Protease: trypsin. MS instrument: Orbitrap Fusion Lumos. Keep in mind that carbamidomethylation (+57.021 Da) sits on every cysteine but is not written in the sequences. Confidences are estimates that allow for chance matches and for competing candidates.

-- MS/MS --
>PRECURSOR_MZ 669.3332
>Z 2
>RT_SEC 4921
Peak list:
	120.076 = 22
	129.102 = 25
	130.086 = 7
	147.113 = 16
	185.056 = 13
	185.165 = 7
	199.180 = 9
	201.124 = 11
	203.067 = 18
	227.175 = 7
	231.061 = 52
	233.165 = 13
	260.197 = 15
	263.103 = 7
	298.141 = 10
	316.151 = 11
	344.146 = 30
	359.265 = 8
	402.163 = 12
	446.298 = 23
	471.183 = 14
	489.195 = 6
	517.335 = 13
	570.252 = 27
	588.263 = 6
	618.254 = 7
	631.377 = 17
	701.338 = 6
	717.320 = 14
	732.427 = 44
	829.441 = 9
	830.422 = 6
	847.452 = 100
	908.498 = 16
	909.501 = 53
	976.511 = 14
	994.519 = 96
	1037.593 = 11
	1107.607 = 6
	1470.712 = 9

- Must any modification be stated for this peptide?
  No reportable modification.

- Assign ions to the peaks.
  y1 = 147.11 | y2 = 260.20 | y3 = 359.27 | y4 = 446.30 | y5 = 517.34 | y6 = 631.38 | y7 = 732.43 | y8 = 847.45 | y9 = 994.52 | y10 = 1107.61 | b2 = 231.06 | b3 = 344.15 | y1-H2O = 129.10 | y1-NH3 = 130.09 | y8-H2O = 829.44 | y8-NH3 = 830.42 | y9-H2O = 976.51 | a2 = 203.07 | a3 = 316.15 | internal FD = 263.10 | internal DTNA = 402.16

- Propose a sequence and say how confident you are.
  DDLFDTNASVIK
ID confidence: almost certain
Next best: none